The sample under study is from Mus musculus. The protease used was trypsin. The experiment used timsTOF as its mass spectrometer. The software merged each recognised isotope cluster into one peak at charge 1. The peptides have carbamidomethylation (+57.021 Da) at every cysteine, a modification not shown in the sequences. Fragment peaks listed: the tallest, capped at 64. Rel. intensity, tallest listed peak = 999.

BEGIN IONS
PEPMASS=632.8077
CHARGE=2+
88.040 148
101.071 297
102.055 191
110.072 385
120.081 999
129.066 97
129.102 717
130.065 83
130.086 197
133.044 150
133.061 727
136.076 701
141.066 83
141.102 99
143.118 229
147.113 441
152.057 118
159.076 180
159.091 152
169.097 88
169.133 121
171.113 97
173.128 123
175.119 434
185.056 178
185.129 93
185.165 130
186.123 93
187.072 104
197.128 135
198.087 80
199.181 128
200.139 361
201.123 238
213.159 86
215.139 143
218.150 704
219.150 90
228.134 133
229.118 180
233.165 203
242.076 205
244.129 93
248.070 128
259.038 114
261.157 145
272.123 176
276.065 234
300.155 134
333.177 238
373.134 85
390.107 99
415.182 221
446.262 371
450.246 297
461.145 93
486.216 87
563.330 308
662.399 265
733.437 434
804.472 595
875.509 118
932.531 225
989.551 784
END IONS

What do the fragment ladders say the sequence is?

The precursor, m/z 632.8077 with charge state 2+, has neutral mass 1263.601 Da.

y series, reading in from the C-terminus, initial value water plus a proton (19.018):
y1 175.119: +156.101 = R
y(n) 450.246: +275.127 = possibly F + Q, or K + M(+15.99)
y(n) 563.330: +113.084 = L/I
y(n) 662.399: +99.069 = V
y(n) 733.437: +71.038 = A
y(n) 804.472: +71.035 = A
y(n) 875.509: +71.037 = A
y(n) 932.531: +57.022 = G
y(n) 989.551: +57.020 = G
Remaining mass between the last y ion and MH+: 275.06 = possibly C(+57.02) + D

In the b series, reading runs from the N-terminus and begins at a proton (1.007):
b2 276.065: +275.058 = possibly C(+57.02) + D
b(n) 390.107: +114.042 = a gap consistent with N, or G + G
b(n) 461.145: +71.038 = A

That gives <275.058>GGAAAVL<275.127>R; these steps do not settle the rest. I and L are not distinguished.

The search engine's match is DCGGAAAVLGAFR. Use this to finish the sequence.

Gap 275.058 -> DC[Carbamidomethyl] (275.058)
Gap 275.127 -> GAF (275.127)
Peptide mass: 1263.603 Da (calculated).

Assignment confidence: 99%
Assigned peaks: y1+ at 175.119, y4+ at 450.246, y5+ at 563.330, y6+ at 662.399, y7+ at 733.437, y8+ at 804.472, y9+ at 875.509, y10+ at 932.531, y11+ at 989.551, b2+ at 276.065, b4+ at 390.107, b5+ at 461.145, a1+ at 88.040, a2+ at 248.070, immonium F at 120.081, immonium C(cam) at 133.044